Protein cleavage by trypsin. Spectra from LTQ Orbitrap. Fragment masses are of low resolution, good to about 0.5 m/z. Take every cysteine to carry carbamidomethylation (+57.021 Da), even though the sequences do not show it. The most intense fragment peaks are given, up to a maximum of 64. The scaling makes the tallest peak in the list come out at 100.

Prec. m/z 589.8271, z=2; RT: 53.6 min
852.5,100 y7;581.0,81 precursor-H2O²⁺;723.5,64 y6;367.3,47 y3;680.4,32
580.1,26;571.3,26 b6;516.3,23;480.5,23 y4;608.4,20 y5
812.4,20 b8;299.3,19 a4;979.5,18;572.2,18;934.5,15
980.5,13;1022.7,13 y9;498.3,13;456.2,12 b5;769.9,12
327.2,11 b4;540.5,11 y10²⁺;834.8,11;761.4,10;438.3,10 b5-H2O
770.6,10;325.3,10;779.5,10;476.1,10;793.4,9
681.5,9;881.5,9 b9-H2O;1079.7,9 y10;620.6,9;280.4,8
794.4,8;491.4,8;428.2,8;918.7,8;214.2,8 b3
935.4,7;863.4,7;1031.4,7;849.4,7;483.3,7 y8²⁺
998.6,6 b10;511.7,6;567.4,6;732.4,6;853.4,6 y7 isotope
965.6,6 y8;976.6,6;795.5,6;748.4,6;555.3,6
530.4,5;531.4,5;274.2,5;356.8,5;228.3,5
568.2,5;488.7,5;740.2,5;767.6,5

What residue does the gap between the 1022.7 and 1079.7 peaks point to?
The spacing comes out at 57.0. That corresponds to glycine (G), residue mass 57.0.

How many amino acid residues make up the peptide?
Residues: 11.

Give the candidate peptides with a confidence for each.
VGGLEDQLSVR(+6)
Probability correct: 99%

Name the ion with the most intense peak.
At m/z 852.5: y7, corresponding to the last 7 residues (EDQLSVR), charge 1+.

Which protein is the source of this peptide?
Cytokine receptor-like factor 1 (Crlf1, Q9JM58), residues 249 to 259.

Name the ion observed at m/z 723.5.
That peak, m/z 723.5, is y6: the last 6 residues (DQLSVR), charge 1+.

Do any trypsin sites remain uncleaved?
No, none.